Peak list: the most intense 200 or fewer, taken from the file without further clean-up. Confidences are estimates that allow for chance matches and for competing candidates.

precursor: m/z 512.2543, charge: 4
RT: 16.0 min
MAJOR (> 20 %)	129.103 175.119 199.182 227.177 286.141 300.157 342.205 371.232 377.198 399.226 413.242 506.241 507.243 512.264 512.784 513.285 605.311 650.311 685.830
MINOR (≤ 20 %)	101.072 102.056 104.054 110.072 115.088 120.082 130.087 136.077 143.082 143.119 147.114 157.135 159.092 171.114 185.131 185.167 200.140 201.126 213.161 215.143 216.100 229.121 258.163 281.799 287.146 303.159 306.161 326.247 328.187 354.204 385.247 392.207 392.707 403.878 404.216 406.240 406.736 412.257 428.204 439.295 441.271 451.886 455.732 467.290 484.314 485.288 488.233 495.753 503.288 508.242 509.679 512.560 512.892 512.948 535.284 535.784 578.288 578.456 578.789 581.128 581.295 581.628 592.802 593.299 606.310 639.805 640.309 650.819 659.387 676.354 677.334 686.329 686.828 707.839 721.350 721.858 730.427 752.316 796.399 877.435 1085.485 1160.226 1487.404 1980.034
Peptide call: WVGRGNKEAADDAAVEAMR (99%)
PTMs: none | Elemental formula: C85H136N28O29S | Theoretical neutral mass: 2044.9749 Da | Mass error: +6.5 ppm | Intensity explained: 31% | Cleavages seen: 9 of 18 | Neutral mass: 2044.988 Da
Explained peaks: 102.056 (imm. E); 104.054 (imm. M); 159.092 (imm. W); 175.119 (y1); 258.163 (a2); 300.157 (internal-AVE); 303.159 (y5++); 306.161 (y2); 377.198 (y3); 455.732 (b8-NH3++); 488.233 (y4-H2O); 506.241 (y4); 507.243 (y4 M+1); 508.242 (y4 M+2); 535.284 (b10++); 535.784 (b10++ M+1); 592.802 (b11++); 593.299 (b11++ M+1); 605.311 (y5); 606.310 (y5 M+1); 650.311 (b12++); 650.819 (b12++ M+1); 676.354 (y6); 685.830 (b13++); 686.329 (b13++ M+1); 686.828 (b13++ M+2); 721.350 (b14++)

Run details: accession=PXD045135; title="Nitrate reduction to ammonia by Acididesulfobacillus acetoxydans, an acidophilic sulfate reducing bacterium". The sample comes from Acididesulfobacillus acetoxydans. The sample: strain: DSM 29876; material: cells; medium: anoxic basal medium with glycerol and yeast extract; time: mid-exponential phase; treatment: nitrate as electron acceptor (20 mM nitrate). The digestion used trypsin. Spectra were acquired by HCD fragmentation; the instrument was Orbitrap Exploris 480.